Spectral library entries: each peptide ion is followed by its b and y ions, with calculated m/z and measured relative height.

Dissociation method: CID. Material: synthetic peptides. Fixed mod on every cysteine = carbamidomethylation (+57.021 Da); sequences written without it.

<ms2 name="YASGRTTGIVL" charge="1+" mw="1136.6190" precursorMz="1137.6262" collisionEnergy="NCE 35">
<ions>
  <peak moz="535.262" relInt="30" assignment="b5"/>
  <peak moz="603.371" relInt="3" assignment="y6"/>
  <peak moz="636.310" relInt="10" assignment="b6"/>
  <peak moz="737.358" relInt="9" assignment="b7"/>
  <peak moz="759.472" relInt="14" assignment="y7"/>
  <peak moz="794.379" relInt="14" assignment="b8"/>
  <peak moz="816.494" relInt="11" assignment="y8"/>
  <peak moz="903.526" relInt="14" assignment="y9"/>
  <peak moz="907.463" relInt="35" assignment="b9"/>
  <peak moz="974.563" relInt="6" assignment="y10"/>
  <peak moz="1006.532" relInt="100" assignment="b10"/>
</ions>
</ms2>

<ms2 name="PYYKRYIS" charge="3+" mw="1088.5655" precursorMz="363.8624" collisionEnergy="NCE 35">
<ions>
  <peak moz="106.050" relInt="3" assignment="y1"/>
  <peak moz="261.123" relInt="5" assignment="b2"/>
  <peak moz="333.700" relInt="3" assignment="y5 2+"/>
  <peak moz="354.695" relInt="6" assignment="b5 2+"/>
  <peak moz="415.232" relInt="22" assignment="y6 2+"/>
  <peak moz="436.227" relInt="5" assignment="b6 2+"/>
  <peak moz="492.769" relInt="32" assignment="b7 2+"/>
  <peak moz="496.764" relInt="100" assignment="y7 2+"/>
  <peak moz="538.298" relInt="2" assignment="y4"/>
  <peak moz="666.393" relInt="3" assignment="y5"/>
</ions>
</ms2>

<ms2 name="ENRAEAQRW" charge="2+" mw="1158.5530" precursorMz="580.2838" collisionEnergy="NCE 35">
<ions>
  <peak moz="205.097" relInt="3" assignment="y1"/>
  <peak moz="244.093" relInt="1" assignment="b2"/>
  <peak moz="361.198" relInt="1" assignment="y2"/>
  <peak moz="400.194" relInt="6" assignment="b3"/>
  <peak moz="458.741" relInt="3" assignment="y7 2+"/>
  <peak moz="471.231" relInt="11" assignment="b4"/>
  <peak moz="478.239" relInt="61" assignment="b8 2+"/>
  <peak moz="489.257" relInt="4" assignment="y3"/>
  <peak moz="515.763" relInt="100" assignment="y8 2+"/>
  <peak moz="560.294" relInt="25" assignment="y4"/>
  <peak moz="600.274" relInt="15" assignment="b5"/>
  <peak moz="671.311" relInt="8" assignment="b6"/>
  <peak moz="689.337" relInt="8" assignment="y5"/>
  <peak moz="760.374" relInt="12" assignment="y6"/>
  <peak moz="799.369" relInt="7" assignment="b7"/>
</ions>
</ms2>

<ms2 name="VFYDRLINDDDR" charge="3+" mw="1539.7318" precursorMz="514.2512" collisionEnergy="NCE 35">
<ions>
  <peak moz="247.144" relInt="8" assignment="b2"/>
  <peak moz="290.146" relInt="2" assignment="y2"/>
  <peak moz="397.713" relInt="1" assignment="b6 2+"/>
  <peak moz="405.173" relInt="1" assignment="y3"/>
  <peak moz="454.255" relInt="4" assignment="b7 2+"/>
  <peak moz="566.273" relInt="5" assignment="y9 2+"/>
  <peak moz="626.304" relInt="1" assignment="b10 2+"/>
  <peak moz="634.243" relInt="6" assignment="y5"/>
  <peak moz="647.805" relInt="100" assignment="y10 2+"/>
  <peak moz="721.339" relInt="13" assignment="y11 2+"/>
  <peak moz="794.420" relInt="1" assignment="b6"/>
</ions>
</ms2>

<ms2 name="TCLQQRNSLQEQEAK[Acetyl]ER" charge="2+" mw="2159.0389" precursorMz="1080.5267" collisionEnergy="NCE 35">
<ions>
  <peak moz="375.170" relInt="1" assignment="b3"/>
  <peak moz="474.267" relInt="17" assignment="y3"/>
  <peak moz="503.228" relInt="4" assignment="b4"/>
  <peak moz="530.257" relInt="3" assignment="y8 2+"/>
  <peak moz="545.304" relInt="76" assignment="y4"/>
  <peak moz="586.799" relInt="5" assignment="y9 2+"/>
  <peak moz="630.315" relInt="5" assignment="y10 2+"/>
  <peak moz="631.287" relInt="5" assignment="b5"/>
  <peak moz="674.347" relInt="15" assignment="y5"/>
  <peak moz="679.828" relInt="7" assignment="b11 2+"/>
  <peak moz="687.336" relInt="2" assignment="y11 2+"/>
  <peak moz="743.857" relInt="5" assignment="b12 2+"/>
  <peak moz="787.388" relInt="30" assignment="b6"/>
  <peak moz="802.405" relInt="99" assignment="y6"/>
  <peak moz="808.378" relInt="1" assignment="b13 2+"/>
  <peak moz="829.416" relInt="6" assignment="y13 2+"/>
  <peak moz="843.897" relInt="5" assignment="b14 2+"/>
  <peak moz="893.446" relInt="11" assignment="y14 2+"/>
  <peak moz="901.431" relInt="30" assignment="b7"/>
  <peak moz="928.950" relInt="2" assignment="b15 2+"/>
  <peak moz="931.448" relInt="32" assignment="y7"/>
  <peak moz="949.988" relInt="19" assignment="y15 2+"/>
  <peak moz="988.463" relInt="22" assignment="b8"/>
  <peak moz="993.471" relInt="5" assignment="b16 2+"/>
  <peak moz="1030.003" relInt="8" assignment="y16 2+"/>
  <peak moz="1059.506" relInt="51" assignment="y8"/>
  <peak moz="1101.547" relInt="20" assignment="b9"/>
  <peak moz="1172.591" relInt="24" assignment="y9"/>
  <peak moz="1229.606" relInt="42" assignment="b10"/>
  <peak moz="1259.623" relInt="54" assignment="y10"/>
  <peak moz="1358.648" relInt="100" assignment="b11"/>
  <peak moz="1373.666" relInt="80" assignment="y11"/>
  <peak moz="1486.707" relInt="29" assignment="b12"/>
  <peak moz="1615.749" relInt="74" assignment="b13"/>
  <peak moz="1686.786" relInt="28" assignment="b14"/>
  <peak moz="1856.892" relInt="14" assignment="b15"/>
  <peak moz="1985.935" relInt="50" assignment="b16"/>
</ions>
</ms2>

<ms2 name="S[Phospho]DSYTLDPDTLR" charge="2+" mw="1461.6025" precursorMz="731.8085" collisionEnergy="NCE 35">
<ions>
  <peak moz="283.033" relInt="4" assignment="b2"/>
  <peak moz="288.203" relInt="1" assignment="y2"/>
  <peak moz="370.065" relInt="5" assignment="b3"/>
  <peak moz="389.251" relInt="12" assignment="y3"/>
  <peak moz="415.224" relInt="4" assignment="y7 2+"/>
  <peak moz="504.278" relInt="4" assignment="y4"/>
  <peak moz="533.128" relInt="4" assignment="b4"/>
  <peak moz="547.280" relInt="6" assignment="y9 2+"/>
  <peak moz="590.796" relInt="4" assignment="y10 2+"/>
  <peak moz="601.330" relInt="100" assignment="y5"/>
  <peak moz="634.176" relInt="17" assignment="b5"/>
  <peak moz="648.309" relInt="2" assignment="y11 2+"/>
  <peak moz="716.357" relInt="95" assignment="y6"/>
  <peak moz="747.260" relInt="6" assignment="b6"/>
  <peak moz="829.441" relInt="30" assignment="y7"/>
  <peak moz="862.287" relInt="27" assignment="b7"/>
  <peak moz="930.489" relInt="47" assignment="y8"/>
  <peak moz="959.339" relInt="2" assignment="b8"/>
  <peak moz="1074.366" relInt="3" assignment="b9"/>
  <peak moz="1093.552" relInt="11" assignment="y9"/>
  <peak moz="1175.414" relInt="1" assignment="b10"/>
  <peak moz="1180.584" relInt="2" assignment="y10"/>
  <peak moz="1288.498" relInt="2" assignment="b11"/>
</ions>
</ms2>

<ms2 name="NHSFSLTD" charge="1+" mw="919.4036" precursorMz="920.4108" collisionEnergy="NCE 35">
<ions>
  <peak moz="339.141" relInt="6" assignment="b3"/>
  <peak moz="435.209" relInt="6" assignment="y4"/>
  <peak moz="486.210" relInt="28" assignment="b4"/>
  <peak moz="573.242" relInt="26" assignment="b5"/>
  <peak moz="582.277" relInt="7" assignment="y5"/>
  <peak moz="669.309" relInt="38" assignment="y6"/>
  <peak moz="686.326" relInt="97" assignment="b6"/>
  <peak moz="787.373" relInt="100" assignment="b7"/>
  <peak moz="806.368" relInt="15" assignment="y7"/>
</ions>
</ms2>

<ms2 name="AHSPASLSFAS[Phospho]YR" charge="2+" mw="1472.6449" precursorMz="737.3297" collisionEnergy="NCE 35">
<ions>
  <peak moz="209.103" relInt="13" assignment="b2"/>
  <peak moz="276.132" relInt="5" assignment="b6 2+"/>
  <peak moz="296.135" relInt="58" assignment="b3"/>
  <peak moz="332.674" relInt="3" assignment="b7 2+"/>
  <peak moz="338.182" relInt="28" assignment="y2"/>
  <peak moz="376.190" relInt="7" assignment="b8 2+"/>
  <peak moz="393.188" relInt="7" assignment="b4"/>
  <peak moz="449.725" relInt="3" assignment="b9 2+"/>
  <peak moz="462.205" relInt="5" assignment="y7 2+"/>
  <peak moz="464.225" relInt="14" assignment="b5"/>
  <peak moz="485.243" relInt="7" assignment="b10 2+"/>
  <peak moz="505.181" relInt="26" assignment="y3"/>
  <peak moz="541.239" relInt="38" assignment="y9 2+"/>
  <peak moz="551.257" relInt="14" assignment="b6"/>
  <peak moz="568.742" relInt="7" assignment="b11 2+"/>
  <peak moz="576.218" relInt="16" assignment="y4"/>
  <peak moz="589.766" relInt="15" assignment="y10 2+"/>
  <peak moz="633.282" relInt="5" assignment="y11 2+"/>
  <peak moz="650.274" relInt="15" assignment="b12 2+"/>
  <peak moz="664.341" relInt="33" assignment="b7"/>
  <peak moz="701.811" relInt="40" assignment="y12 2+"/>
  <peak moz="723.286" relInt="25" assignment="y5"/>
  <peak moz="751.373" relInt="10" assignment="b8"/>
  <peak moz="810.318" relInt="30" assignment="y6"/>
  <peak moz="898.442" relInt="10" assignment="b9"/>
  <peak moz="923.402" relInt="11" assignment="y7"/>
  <peak moz="969.479" relInt="17" assignment="b10"/>
  <peak moz="1010.434" relInt="14" assignment="y8"/>
  <peak moz="1081.471" relInt="58" assignment="y9"/>
  <peak moz="1136.477" relInt="2" assignment="b11"/>
  <peak moz="1178.524" relInt="100" assignment="y10"/>
  <peak moz="1265.556" relInt="49" assignment="y11"/>
  <peak moz="1299.541" relInt="4" assignment="b12"/>
</ions>
</ms2>

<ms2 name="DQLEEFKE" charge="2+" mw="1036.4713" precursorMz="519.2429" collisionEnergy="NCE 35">
<ions>
  <peak moz="148.060" relInt="3" assignment="y1"/>
  <peak moz="244.093" relInt="50" assignment="b2"/>
  <peak moz="276.155" relInt="28" assignment="y2"/>
  <peak moz="357.177" relInt="24" assignment="b3"/>
  <peak moz="397.700" relInt="2" assignment="y6 2+"/>
  <peak moz="423.224" relInt="22" assignment="y3"/>
  <peak moz="445.716" relInt="9" assignment="b7 2+"/>
  <peak moz="461.729" relInt="9" assignment="y7 2+"/>
  <peak moz="486.219" relInt="18" assignment="b4"/>
  <peak moz="552.266" relInt="28" assignment="y4"/>
  <peak moz="615.262" relInt="17" assignment="b5"/>
  <peak moz="681.309" relInt="60" assignment="y5"/>
  <peak moz="762.330" relInt="46" assignment="b6"/>
  <peak moz="794.393" relInt="100" assignment="y6"/>
  <peak moz="890.425" relInt="33" assignment="b7"/>
</ions>
</ms2>

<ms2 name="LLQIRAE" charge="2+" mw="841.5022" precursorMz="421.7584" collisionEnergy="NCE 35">
<ions>
  <peak moz="148.060" relInt="2" assignment="y1"/>
  <peak moz="219.098" relInt="5" assignment="y2"/>
  <peak moz="227.175" relInt="36" assignment="b2"/>
  <peak moz="308.674" relInt="23" assignment="y5 2+"/>
  <peak moz="348.232" relInt="1" assignment="b6 2+"/>
  <peak moz="355.234" relInt="18" assignment="b3"/>
  <peak moz="365.216" relInt="8" assignment="y6 2+"/>
  <peak moz="375.199" relInt="11" assignment="y3"/>
  <peak moz="468.318" relInt="4" assignment="b4"/>
  <peak moz="488.283" relInt="34" assignment="y4"/>
  <peak moz="616.341" relInt="100" assignment="y5"/>
  <peak moz="624.419" relInt="5" assignment="b5"/>
  <peak moz="695.456" relInt="5" assignment="b6"/>
  <peak moz="729.425" relInt="4" assignment="y6"/>
</ions>
</ms2>

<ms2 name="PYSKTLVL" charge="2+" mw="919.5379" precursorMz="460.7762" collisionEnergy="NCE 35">
<ions>
  <peak moz="132.102" relInt="3" assignment="y1"/>
  <peak moz="231.170" relInt="10" assignment="y2"/>
  <peak moz="261.123" relInt="30" assignment="b2"/>
  <peak moz="330.718" relInt="1" assignment="y6 2+"/>
  <peak moz="345.695" relInt="4" assignment="b6 2+"/>
  <peak moz="348.155" relInt="6" assignment="b3"/>
  <peak moz="395.229" relInt="96" assignment="b7 2+"/>
  <peak moz="445.302" relInt="3" assignment="y4"/>
  <peak moz="476.250" relInt="9" assignment="b4"/>
  <peak moz="573.397" relInt="5" assignment="y5"/>
  <peak moz="577.298" relInt="4" assignment="b5"/>
  <peak moz="660.429" relInt="100" assignment="y6"/>
  <peak moz="690.382" relInt="14" assignment="b6"/>
  <peak moz="789.451" relInt="35" assignment="b7"/>
  <peak moz="823.492" relInt="26" assignment="y7"/>
</ions>
</ms2>

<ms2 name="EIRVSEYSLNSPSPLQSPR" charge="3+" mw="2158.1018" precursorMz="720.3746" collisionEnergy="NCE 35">
<ions>
  <peak moz="244.135" relInt="5" assignment="y4 2+"/>
  <peak moz="272.172" relInt="3" assignment="y2"/>
  <peak moz="300.677" relInt="2" assignment="y5 2+"/>
  <peak moz="349.203" relInt="10" assignment="y6 2+"/>
  <peak moz="357.693" relInt="2" assignment="b6 2+"/>
  <peak moz="359.204" relInt="17" assignment="y3"/>
  <peak moz="392.719" relInt="3" assignment="y7 2+"/>
  <peak moz="399.235" relInt="5" assignment="b3"/>
  <peak moz="439.224" relInt="5" assignment="b7 2+"/>
  <peak moz="441.246" relInt="67" assignment="y8 2+"/>
  <peak moz="482.740" relInt="5" assignment="b8 2+"/>
  <peak moz="484.762" relInt="8" assignment="y9 2+"/>
  <peak moz="487.262" relInt="8" assignment="y4"/>
  <peak moz="498.303" relInt="7" assignment="b4"/>
  <peak moz="539.282" relInt="15" assignment="b9 2+"/>
  <peak moz="541.783" relInt="15" assignment="y10 2+"/>
  <peak moz="585.336" relInt="7" assignment="b5"/>
  <peak moz="596.304" relInt="22" assignment="b10 2+"/>
  <peak moz="598.325" relInt="13" assignment="y11 2+"/>
  <peak moz="600.346" relInt="10" assignment="y5"/>
  <peak moz="639.820" relInt="100" assignment="b11 2+"/>
  <peak moz="641.841" relInt="13" assignment="y12 2+"/>
  <peak moz="688.346" relInt="35" assignment="b12 2+"/>
  <peak moz="697.399" relInt="42" assignment="y6"/>
  <peak moz="714.378" relInt="47" assignment="b6"/>
  <peak moz="731.862" relInt="13" assignment="b13 2+"/>
  <peak moz="780.389" relInt="5" assignment="b14 2+"/>
  <peak moz="784.431" relInt="15" assignment="y7"/>
  <peak moz="787.894" relInt="13" assignment="y14 2+"/>
  <peak moz="831.410" relInt="15" assignment="y15 2+"/>
  <peak moz="836.931" relInt="17" assignment="b15 2+"/>
  <peak moz="877.441" relInt="30" assignment="b7"/>
  <peak moz="880.944" relInt="13" assignment="y16 2+"/>
  <peak moz="881.484" relInt="80" assignment="y8"/>
  <peak moz="900.960" relInt="30" assignment="b16 2+"/>
  <peak moz="944.476" relInt="20" assignment="b17 2+"/>
  <peak moz="958.995" relInt="13" assignment="y17 2+"/>
  <peak moz="964.473" relInt="17" assignment="b8"/>
  <peak moz="968.516" relInt="27" assignment="y9"/>
  <peak moz="993.002" relInt="8" assignment="b18 2+"/>
  <peak moz="1015.537" relInt="13" assignment="y18 2+"/>
  <peak moz="1077.557" relInt="12" assignment="b9"/>
  <peak moz="1082.559" relInt="10" assignment="y10"/>
  <peak moz="1191.600" relInt="12" assignment="b10"/>
  <peak moz="1195.643" relInt="3" assignment="y11"/>
  <peak moz="1278.632" relInt="15" assignment="b11"/>
  <peak moz="1462.717" relInt="3" assignment="b13"/>
</ions>
</ms2>

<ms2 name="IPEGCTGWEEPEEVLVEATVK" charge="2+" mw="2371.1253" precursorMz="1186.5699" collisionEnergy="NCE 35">
<ions>
  <peak moz="397.208" relInt="1" assignment="b4"/>
  <peak moz="418.266" relInt="9" assignment="y4"/>
  <peak moz="547.309" relInt="14" assignment="y5"/>
  <peak moz="557.239" relInt="4" assignment="b5"/>
  <peak moz="558.811" relInt="1" assignment="y10 2+"/>
  <peak moz="646.377" relInt="10" assignment="y6"/>
  <peak moz="658.286" relInt="4" assignment="b6"/>
  <peak moz="671.859" relInt="1" assignment="y12 2+"/>
  <peak moz="715.308" relInt="3" assignment="b7"/>
  <peak moz="759.461" relInt="15" assignment="y7"/>
  <peak moz="857.930" relInt="1" assignment="y15 2+"/>
  <peak moz="858.529" relInt="10" assignment="y8"/>
  <peak moz="901.387" relInt="17" assignment="b8"/>
  <peak moz="987.572" relInt="14" assignment="y9"/>
  <peak moz="988.469" relInt="4" assignment="y17 2+"/>
  <peak moz="1016.980" relInt="7" assignment="y18 2+"/>
  <peak moz="1030.430" relInt="42" assignment="b9"/>
  <peak moz="1081.502" relInt="5" assignment="y19 2+"/>
  <peak moz="1116.615" relInt="4" assignment="y10"/>
  <peak moz="1130.028" relInt="75" assignment="y20 2+"/>
  <peak moz="1159.472" relInt="84" assignment="b10"/>
  <peak moz="1213.667" relInt="100" assignment="y11"/>
  <peak moz="1256.525" relInt="1" assignment="b11"/>
  <peak moz="1342.710" relInt="55" assignment="y12"/>
  <peak moz="1385.568" relInt="7" assignment="b12"/>
  <peak moz="1471.753" relInt="49" assignment="y13"/>
  <peak moz="1514.610" relInt="13" assignment="b13"/>
  <peak moz="1613.679" relInt="22" assignment="b14"/>
  <peak moz="1657.832" relInt="15" assignment="y14"/>
  <peak moz="1714.853" relInt="30" assignment="y15"/>
  <peak moz="1726.763" relInt="10" assignment="b15"/>
  <peak moz="1815.901" relInt="17" assignment="y16"/>
  <peak moz="1825.831" relInt="16" assignment="b16"/>
  <peak moz="1954.874" relInt="4" assignment="b17"/>
  <peak moz="1975.932" relInt="3" assignment="y17"/>
</ions>
</ms2>

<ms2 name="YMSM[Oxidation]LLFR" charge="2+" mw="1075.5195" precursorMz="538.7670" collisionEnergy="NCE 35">
<ions>
  <peak moz="175.119" relInt="4" assignment="y1"/>
  <peak moz="295.111" relInt="20" assignment="b2"/>
  <peak moz="322.187" relInt="25" assignment="y2"/>
  <peak moz="382.143" relInt="6" assignment="b3"/>
  <peak moz="391.715" relInt="6" assignment="y6 2+"/>
  <peak moz="435.271" relInt="12" assignment="y3"/>
  <peak moz="457.235" relInt="5" assignment="y7 2+"/>
  <peak moz="529.179" relInt="75" assignment="b4"/>
  <peak moz="548.355" relInt="9" assignment="y4"/>
  <peak moz="642.263" relInt="5" assignment="b5"/>
  <peak moz="695.391" relInt="6" assignment="y5"/>
  <peak moz="755.347" relInt="10" assignment="b6"/>
  <peak moz="782.423" relInt="100" assignment="y6"/>
  <peak moz="902.415" relInt="5" assignment="b7"/>
  <peak moz="913.463" relInt="5" assignment="y7"/>
</ions>
</ms2>